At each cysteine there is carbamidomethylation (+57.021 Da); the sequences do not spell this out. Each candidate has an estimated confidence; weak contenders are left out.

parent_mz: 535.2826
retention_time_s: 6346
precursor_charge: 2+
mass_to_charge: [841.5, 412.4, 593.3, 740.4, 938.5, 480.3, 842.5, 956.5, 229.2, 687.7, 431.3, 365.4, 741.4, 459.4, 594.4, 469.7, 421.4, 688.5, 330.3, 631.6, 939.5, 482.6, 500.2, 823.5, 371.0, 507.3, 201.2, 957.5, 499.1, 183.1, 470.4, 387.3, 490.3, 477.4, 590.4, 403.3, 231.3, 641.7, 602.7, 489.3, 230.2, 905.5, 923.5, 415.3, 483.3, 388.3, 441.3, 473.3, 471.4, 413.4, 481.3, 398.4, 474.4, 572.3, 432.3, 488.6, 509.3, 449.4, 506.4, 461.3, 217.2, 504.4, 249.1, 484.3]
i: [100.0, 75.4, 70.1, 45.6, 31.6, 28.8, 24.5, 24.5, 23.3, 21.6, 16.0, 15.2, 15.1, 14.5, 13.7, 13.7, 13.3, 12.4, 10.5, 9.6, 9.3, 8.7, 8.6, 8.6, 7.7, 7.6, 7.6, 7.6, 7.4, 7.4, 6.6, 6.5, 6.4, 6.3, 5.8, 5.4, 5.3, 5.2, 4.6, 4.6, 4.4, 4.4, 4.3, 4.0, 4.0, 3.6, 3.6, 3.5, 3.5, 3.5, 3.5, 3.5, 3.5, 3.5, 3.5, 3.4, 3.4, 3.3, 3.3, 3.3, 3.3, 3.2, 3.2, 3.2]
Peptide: IDTFLDFAK
ID confidence: almost certain, 99%
Chemical formula: C51H76N10O15 | Precursor error: +1.4 ppm | Intensity explained: 68% | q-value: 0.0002 | Species: Drosophila melanogaster | Precursor neutral mass: 1068.551 Da | Residues the ladder does not order: F7-A8
Annotated peaks:
b2 229.2
b3 330.3
y3 365.4
y7-H2O++ 412.4
y7++ 421.4
y8-H2O++ 469.7
b4 477.4
y4 480.3
y4 isotope 481.3
b5-H2O 572.3
b5 590.4
y5 593.3
y5 isotope 594.4
y6 740.4
y6 isotope 741.4
y7-H2O 823.5
y7 841.5
y7 isotope 842.5
b8-H2O 905.5
b8 923.5
y8-H2O 938.5
y8 956.5
y8 isotope 957.5

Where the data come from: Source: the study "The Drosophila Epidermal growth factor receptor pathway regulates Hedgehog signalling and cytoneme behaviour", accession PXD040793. The origin of the sample is Drosophila melanogaster. The sample: material: whole larvae; genotype: act-Gal4, Gal80ts > UAS-Ihog-RFP; treatment: RFP-Trap pull-down of Ihog-RFP; time: 18 h transgene expression; extract: RFP-Trap immunoprecipitate. Proteolytic enzyme: trypsin. For these measurements the instrument was LTQ Orbitrap Velos and fragmentation was done by CID. Fragments were measured at unit resolution, so match them within 0.5 m/z.